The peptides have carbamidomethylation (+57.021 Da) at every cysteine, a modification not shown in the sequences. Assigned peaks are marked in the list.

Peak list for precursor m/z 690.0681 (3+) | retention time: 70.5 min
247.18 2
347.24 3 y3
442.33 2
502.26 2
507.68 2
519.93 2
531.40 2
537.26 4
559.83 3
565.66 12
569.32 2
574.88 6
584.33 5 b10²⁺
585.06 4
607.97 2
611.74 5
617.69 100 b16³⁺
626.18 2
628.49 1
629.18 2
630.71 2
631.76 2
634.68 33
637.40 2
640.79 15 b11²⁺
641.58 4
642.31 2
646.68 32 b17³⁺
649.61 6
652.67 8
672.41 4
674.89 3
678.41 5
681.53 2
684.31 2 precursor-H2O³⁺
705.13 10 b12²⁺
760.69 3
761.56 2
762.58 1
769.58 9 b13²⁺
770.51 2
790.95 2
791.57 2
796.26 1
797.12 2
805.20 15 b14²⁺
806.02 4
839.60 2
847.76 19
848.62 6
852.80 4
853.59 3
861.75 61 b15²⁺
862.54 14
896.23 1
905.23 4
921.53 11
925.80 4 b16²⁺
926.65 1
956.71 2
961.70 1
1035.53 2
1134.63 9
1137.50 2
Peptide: RSPSIRNVQELKEAIKSL
Estimated confidence: 99%
Modifications: none
Molecular formula: C89H158N28O28
Theoretical neutral mass: 2067.1800 Da
Precursor error: +1.2 ppm
Matched intensity: 53%
Bond coverage: 8 of 17
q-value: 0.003
From protein: Collagen alpha-1(VI) chain (COL6A1, P12109)
Species: Homo sapiens

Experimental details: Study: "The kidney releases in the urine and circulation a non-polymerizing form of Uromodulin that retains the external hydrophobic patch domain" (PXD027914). The biological material was derived from Homo sapiens. The sample: method: Orbitrap Fusion Lumos, chymotrypsin digest, CID. The enzyme used for digestion was chymotrypsin. Spectra were acquired by CID fragmentation. The fragment scans are low resolution (about ±0.5 m/z).